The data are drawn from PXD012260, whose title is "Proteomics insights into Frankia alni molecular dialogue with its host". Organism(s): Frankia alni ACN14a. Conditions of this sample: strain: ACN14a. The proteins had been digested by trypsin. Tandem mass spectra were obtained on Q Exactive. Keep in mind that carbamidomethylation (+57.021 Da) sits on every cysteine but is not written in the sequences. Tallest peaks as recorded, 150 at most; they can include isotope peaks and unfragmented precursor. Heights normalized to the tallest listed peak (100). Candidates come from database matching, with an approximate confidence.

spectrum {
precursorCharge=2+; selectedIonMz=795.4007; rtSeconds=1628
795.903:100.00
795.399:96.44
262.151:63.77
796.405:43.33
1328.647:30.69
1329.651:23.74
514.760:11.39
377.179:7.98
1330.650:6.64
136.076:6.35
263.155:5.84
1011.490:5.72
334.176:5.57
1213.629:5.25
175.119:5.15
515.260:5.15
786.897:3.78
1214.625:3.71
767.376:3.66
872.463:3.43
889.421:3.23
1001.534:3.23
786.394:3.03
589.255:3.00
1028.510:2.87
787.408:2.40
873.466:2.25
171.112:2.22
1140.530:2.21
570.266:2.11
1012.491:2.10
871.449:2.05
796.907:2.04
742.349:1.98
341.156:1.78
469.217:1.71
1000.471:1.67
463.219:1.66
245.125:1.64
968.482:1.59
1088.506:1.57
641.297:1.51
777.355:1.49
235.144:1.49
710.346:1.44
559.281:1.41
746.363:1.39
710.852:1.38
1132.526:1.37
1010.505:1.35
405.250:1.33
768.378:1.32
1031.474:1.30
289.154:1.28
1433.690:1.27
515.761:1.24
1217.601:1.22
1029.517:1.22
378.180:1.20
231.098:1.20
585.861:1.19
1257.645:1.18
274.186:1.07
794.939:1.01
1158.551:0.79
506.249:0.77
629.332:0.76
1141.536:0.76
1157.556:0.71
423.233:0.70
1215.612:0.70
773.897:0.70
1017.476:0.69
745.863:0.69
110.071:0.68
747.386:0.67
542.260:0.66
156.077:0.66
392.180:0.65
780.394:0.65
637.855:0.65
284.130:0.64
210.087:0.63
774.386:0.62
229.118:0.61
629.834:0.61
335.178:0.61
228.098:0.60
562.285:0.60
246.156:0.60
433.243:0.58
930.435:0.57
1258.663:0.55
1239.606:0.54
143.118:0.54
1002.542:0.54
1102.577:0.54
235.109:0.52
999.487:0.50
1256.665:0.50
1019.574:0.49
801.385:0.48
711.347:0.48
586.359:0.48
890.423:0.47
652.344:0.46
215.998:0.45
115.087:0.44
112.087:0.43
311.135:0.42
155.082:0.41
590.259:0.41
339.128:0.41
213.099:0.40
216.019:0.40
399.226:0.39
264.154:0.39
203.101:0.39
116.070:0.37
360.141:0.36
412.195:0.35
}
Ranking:
1. VAYVEPSVRPDDSR - almost certain
Molecular formula: C68H108N20O24
Calculated monoisotopic mass: 1588.7845 Da
Backbone bonds with an ion: 9 of 13
Ions assigned: prec++ isotope 795.903, prec++ 795.399, y2+ 262.151, prec++ 2nd isotope 796.405, b12+ 1328.647, b12+ isotope 1329.651, y9++ 514.760, y3+ 377.179, b12+ 2nd isotope 1330.650, immonium Y 136.076, y2+ isotope 263.155, y9-NH3+ 1011.490, b3+ 334.176, b11+ 1213.629, y1+ 175.119, y9++ isotope 515.260, prec-H2O++ isotope 786.897, b11+ isotope 1214.625, b9+ 1001.534, prec-H2O++ 786.394, y5+ 589.255, y9+ 1028.510, b2+ 171.112, y10-NH3+ 1140.530, y9-NH3+ isotope 1012.491, prec++ 3rd isotope 796.907, int. AYVE 463.219, y2-NH3+ 245.125, y12++ 710.346, y12++ isotope 710.852, y9-H2O+ 1010.505, a4+ 405.250, y9++ 2nd isotope 515.761, y9+ isotope 1029.517, y3+ isotope 378.180, y10+ isotope 1158.551, y9-NH3++ 506.249, y10-NH3+ isotope 1141.536, y10+ 1157.556, y13++ 745.863, int. YVE 392.180, int. VE 229.118, b3+ isotope 335.178, b5+ 562.285, b4+ 433.243, y11-NH3+ 1239.606, a2+ 143.118, b9+ isotope 1002.542, int. AY 235.109, y12++ 2nd isotope 711.347, int. PSVRPD 652.344, immonium R-NH3 112.087, y5+ isotope 590.259
Further peaks fit a co-eluting peptide: GSTEEAQFTATGAGAGH, 2+, precursor 796.36. Ions: y1+ 156.077, y2+ 213.099, y4+ 341.156, y5+ 412.195, y6+ 469.217, y7+ 570.266, y8+ 641.297, y9+ 742.349, y10+ 889.421, y11+ 1017.476, y12+ 1088.506